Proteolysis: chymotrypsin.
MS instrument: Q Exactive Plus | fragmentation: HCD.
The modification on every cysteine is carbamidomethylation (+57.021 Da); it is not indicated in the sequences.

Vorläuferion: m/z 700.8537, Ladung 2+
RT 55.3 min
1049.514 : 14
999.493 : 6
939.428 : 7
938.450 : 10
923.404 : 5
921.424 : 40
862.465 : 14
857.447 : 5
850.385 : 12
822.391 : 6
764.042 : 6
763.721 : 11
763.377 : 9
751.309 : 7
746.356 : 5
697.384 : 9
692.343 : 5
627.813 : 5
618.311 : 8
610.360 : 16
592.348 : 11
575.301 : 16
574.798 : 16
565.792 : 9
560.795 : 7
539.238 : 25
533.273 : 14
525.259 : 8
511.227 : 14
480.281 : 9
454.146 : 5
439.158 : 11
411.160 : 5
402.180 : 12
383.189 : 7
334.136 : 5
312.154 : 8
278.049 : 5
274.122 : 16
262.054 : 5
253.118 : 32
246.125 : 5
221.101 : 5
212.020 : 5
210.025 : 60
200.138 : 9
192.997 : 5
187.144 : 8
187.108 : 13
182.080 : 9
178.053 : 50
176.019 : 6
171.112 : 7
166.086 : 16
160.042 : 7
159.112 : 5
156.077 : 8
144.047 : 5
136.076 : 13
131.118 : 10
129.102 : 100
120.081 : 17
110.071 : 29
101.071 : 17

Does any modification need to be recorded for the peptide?
No, none to report.

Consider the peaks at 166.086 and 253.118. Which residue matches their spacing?
Taking the difference yields 87.032, in agreement with serine (S), residue mass 87.032.

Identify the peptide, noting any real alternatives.
LCQHPDVAKVSF
Certainty: 0.99

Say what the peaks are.
101.071 Imm-Q, 110.071 Imm-H, 120.081 Imm-F, 166.086 y1, 246.125 a2, 253.118 y2, 274.122 b2, 312.154 internal-PDV, 383.189 internal-PDVA, 402.180 b3, 480.281 y4, 525.259 b9²⁺, 539.238 b4, 565.792 b10-H2O²⁺, 574.798 b10²⁺, 575.301 b10²⁺+i, 618.311 b11²⁺, 692.343 parent-NH3²⁺, 822.391 a7, 850.385 b7, 862.465 y8, 921.424 b8, 1049.514 b9

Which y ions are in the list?
y1, y2, y4 and y8.